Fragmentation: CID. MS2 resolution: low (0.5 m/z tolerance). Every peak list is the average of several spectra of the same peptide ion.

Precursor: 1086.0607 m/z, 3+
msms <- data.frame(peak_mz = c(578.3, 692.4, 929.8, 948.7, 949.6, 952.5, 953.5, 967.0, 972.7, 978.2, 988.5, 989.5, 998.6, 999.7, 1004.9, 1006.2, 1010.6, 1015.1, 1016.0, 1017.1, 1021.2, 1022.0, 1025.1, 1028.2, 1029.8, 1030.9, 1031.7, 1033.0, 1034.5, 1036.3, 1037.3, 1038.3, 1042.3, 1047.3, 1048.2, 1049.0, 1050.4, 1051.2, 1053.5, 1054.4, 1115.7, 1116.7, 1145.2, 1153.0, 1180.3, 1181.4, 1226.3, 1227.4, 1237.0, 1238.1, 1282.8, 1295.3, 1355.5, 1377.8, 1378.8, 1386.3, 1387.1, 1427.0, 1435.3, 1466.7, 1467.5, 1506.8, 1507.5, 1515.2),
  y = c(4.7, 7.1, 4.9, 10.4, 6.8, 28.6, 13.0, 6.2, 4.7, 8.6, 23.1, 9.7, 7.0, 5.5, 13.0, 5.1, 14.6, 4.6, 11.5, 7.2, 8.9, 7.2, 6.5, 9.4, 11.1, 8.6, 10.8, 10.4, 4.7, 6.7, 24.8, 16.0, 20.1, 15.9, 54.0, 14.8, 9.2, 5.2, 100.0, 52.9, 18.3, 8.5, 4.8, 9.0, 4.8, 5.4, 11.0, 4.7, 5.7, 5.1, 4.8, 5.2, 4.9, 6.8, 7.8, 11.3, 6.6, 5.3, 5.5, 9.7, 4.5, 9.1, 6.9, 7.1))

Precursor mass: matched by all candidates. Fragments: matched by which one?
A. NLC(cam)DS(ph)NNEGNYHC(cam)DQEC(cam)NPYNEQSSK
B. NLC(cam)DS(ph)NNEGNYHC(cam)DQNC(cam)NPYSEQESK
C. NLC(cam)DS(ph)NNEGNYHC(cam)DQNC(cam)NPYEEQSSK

Answer: A, NLC(cam)DS(ph)NNEGNYHC(cam)DQEC(cam)NPYNEQSSK. Matches among the b and y ions: 16 for A, 11 for B and 12 for C.

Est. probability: 99%
Annotation: 578.3 y5 | 692.4 y6 | 952.5 y8 | 1226.3 y10 | 948.7 y15(2+) | 1029.8 y16(2+) | 1115.7 y18(2+) | 1237.0 y20(2+) | 1377.8 y22(2+) | 1435.3 y23(2+) | 1515.2 y24(2+) | 1010.6 y24(3+) | 1048.2 y25(3+) | 1016.0 b16(2+) | 1153.0 b18(2+) | 1386.3 y23-H3PO4(2+) | 1181.4 b10-NH3 | 967.0 b16-H3PO4(2+) | 1047.3 b17-H3PO4(2+) | 1053.5 p-H3PO4(3+) | 953.5 y8 M+1 | 1227.4 y10 M+1